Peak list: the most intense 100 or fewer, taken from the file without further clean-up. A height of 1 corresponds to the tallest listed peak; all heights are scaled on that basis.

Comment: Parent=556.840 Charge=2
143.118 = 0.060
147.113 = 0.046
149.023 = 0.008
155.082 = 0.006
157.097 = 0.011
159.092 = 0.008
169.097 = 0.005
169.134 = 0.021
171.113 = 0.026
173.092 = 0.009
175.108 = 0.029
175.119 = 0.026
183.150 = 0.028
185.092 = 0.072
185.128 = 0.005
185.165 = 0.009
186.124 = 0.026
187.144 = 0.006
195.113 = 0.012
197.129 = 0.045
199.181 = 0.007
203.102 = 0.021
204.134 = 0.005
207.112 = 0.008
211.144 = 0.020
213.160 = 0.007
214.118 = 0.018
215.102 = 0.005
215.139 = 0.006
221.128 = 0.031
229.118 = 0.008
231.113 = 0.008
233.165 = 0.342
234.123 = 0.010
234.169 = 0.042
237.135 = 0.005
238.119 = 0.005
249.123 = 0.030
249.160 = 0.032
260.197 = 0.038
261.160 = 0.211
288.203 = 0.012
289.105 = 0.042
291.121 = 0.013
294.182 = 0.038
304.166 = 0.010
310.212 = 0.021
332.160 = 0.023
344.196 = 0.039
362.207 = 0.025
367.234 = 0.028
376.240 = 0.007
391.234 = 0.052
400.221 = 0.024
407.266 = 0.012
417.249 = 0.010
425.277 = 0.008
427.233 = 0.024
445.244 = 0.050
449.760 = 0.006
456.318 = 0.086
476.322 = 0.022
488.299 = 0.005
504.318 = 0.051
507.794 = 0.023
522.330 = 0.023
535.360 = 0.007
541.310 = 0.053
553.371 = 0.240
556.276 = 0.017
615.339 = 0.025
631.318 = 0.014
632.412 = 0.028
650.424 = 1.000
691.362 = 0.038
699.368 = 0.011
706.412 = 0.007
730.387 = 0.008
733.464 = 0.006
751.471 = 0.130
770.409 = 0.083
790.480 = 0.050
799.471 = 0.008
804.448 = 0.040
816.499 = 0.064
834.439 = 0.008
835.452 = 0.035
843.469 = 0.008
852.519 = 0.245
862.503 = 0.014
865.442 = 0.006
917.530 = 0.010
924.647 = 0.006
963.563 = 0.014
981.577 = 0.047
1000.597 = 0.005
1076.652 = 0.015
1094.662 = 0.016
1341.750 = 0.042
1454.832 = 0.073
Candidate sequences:
* LFTTPPPVIK 99%
Calculated monoisotopic mass: 1111.6641 Da; Bond coverage: 7 of 9; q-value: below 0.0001; Protein: DEAH (Asp-Glu-Ala-His) box polypeptide 37 (Dhx37, Q6NZL1)
Marked peaks: 650.424 y6; 233.165 a2; 852.519 y8; 553.371 y5; 261.160 b2; 751.471 y7; 456.318 y4; 185.092 int(TT-H2O); 391.234 int(PPPV); 504.318 int(PPPVI); 445.244 b4-H2O; 981.577 y9-H2O; 147.113 y1; 197.129 int(PV); 234.169 a2 iso1; 344.196 b3-H2O; 260.197 y2; 294.182 int(PPV); 221.128 int(FT-CO); 249.123 int(FT); 175.108 int(TT-CO); 367.234 y7-H2O(2+); 362.207 b3; 310.212 int(PVI); 203.102 int(TT); 169.134 int(PV-CO); 195.113 int(PP); 407.266 int(PPVI); 185.165 int(VI-CO); 231.113 int(FT-H2O); 213.160 int(VI); 376.240 y7(2+); 733.464 y7-H2O

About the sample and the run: The biological source of the sample is Mus musculus. Sample details: material: RNA pull-down eluate from differentiated neuronal cell lysate; extract: desthiobiotinylated RNA affinity purification. The protease here was trypsin. Tandem mass spectra were obtained on Q Exactive HF. Fragment m/z values are singly charged equivalents where a charge could be assigned, and as recorded otherwise.